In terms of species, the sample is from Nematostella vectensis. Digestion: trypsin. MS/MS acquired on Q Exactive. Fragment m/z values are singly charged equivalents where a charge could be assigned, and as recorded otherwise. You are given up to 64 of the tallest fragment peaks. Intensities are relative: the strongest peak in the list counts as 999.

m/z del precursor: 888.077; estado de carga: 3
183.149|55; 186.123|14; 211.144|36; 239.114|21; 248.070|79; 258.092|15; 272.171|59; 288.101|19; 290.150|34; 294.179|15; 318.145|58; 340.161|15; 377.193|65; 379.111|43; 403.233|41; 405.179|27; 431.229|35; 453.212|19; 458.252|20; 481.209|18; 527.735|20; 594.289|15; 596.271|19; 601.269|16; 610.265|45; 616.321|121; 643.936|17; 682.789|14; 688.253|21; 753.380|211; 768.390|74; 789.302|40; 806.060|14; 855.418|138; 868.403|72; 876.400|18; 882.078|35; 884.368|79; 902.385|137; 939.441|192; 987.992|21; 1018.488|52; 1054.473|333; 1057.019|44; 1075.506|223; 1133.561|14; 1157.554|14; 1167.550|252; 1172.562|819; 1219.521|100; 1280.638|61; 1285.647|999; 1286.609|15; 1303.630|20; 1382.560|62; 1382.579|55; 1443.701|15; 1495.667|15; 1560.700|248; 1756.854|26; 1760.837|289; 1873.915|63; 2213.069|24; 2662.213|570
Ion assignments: 272.17 y2 | 458.25 y3 | 616.32 y5 | 753.38 y6 | 377.19 y6++ | 868.40 y7 | 939.44 y8 | 1054.47 y9 | 527.74 y9++ | 1167.55 y10 | 1280.64 y11 | 1443.70 y12 | 1760.84 y15 | 1873.92 y16 | 987.99 y17++ | 2213.07 y19 | 248.07 b2 | 379.11 b3 | 688.25 b6 | 789.30 b7 | 902.39 b8 | 1219.52 b11 | 610.27 b11++ | 1382.58 b12 | 1495.67 b13 | 1133.56 y20-H2O++ | 884.37 b8-H2O | 682.79 b12-H2O++ | 882.08 precursor-H2O+++ | 2662.21 precursor | 318.15 internal-PGY | 340.16 internal-THT | 431.23 internal-LPGY | 481.21 internal-PGYY | 594.29 internal-PGYYL
Proposed peptides:
  SC(cam)MATHTLPGYYLLDADHGTWPR	confident, 99%
Chemical formula: C118H172N32O35S2
Calculated monoisotopic mass: 2661.2104 Da
Protein's organism: Nematostella vectensis
Residues the ladder does not order: S1-C2, T5-H6, P9-Y11, G19-T20, P22-R23